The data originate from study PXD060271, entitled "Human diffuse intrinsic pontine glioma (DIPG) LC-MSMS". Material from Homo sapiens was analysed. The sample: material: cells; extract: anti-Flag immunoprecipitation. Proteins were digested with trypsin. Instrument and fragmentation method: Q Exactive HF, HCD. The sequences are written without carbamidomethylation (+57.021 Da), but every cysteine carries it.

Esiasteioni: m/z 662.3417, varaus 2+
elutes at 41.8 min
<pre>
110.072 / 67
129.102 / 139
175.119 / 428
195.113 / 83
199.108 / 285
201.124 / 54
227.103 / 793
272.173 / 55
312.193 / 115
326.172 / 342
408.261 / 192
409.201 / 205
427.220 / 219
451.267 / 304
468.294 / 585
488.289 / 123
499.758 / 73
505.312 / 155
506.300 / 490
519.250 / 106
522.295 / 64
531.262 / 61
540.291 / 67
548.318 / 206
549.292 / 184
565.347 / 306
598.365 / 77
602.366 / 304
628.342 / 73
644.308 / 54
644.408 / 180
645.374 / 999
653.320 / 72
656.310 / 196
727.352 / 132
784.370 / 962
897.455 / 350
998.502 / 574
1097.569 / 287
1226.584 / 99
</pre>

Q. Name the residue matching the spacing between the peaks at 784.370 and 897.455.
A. The match is leucine or isoleucine (L/I): gap 113.085, residue mass 113.084.

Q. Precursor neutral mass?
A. Taking the proton mass 1.00728 off the m/z and then multiplying by 2 gives 1322.669 Da.

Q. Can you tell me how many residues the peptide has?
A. Its length is 12 residues.

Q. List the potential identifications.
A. PEVTIGAHQTDR (99%)

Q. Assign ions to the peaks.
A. {"imm H": 110.072, "y1": 175.119, "a2": 199.108, "internal-VT": 201.124, "b2": 227.103, "b3": 326.172, "b4": 427.220, "y9^2+": 499.758, "y4": 519.250, "b5-H2O": 522.295, "y10^2+": 549.292, "y5": 656.310, "y6": 727.352, "y7": 784.370, "y8": 897.455, "y9": 998.502, "y10": 1097.569}

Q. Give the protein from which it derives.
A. NADH dehydrogenase [ubiquinone] 1 alpha subcomplex subunit 10, mitochondrial (NDUFA10, O95299), residues 315 to 326.

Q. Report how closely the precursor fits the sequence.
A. From the calculated m/z, 662.3362, an error of +8.3 ppm follows.

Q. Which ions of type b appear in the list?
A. b2, b3 and b4.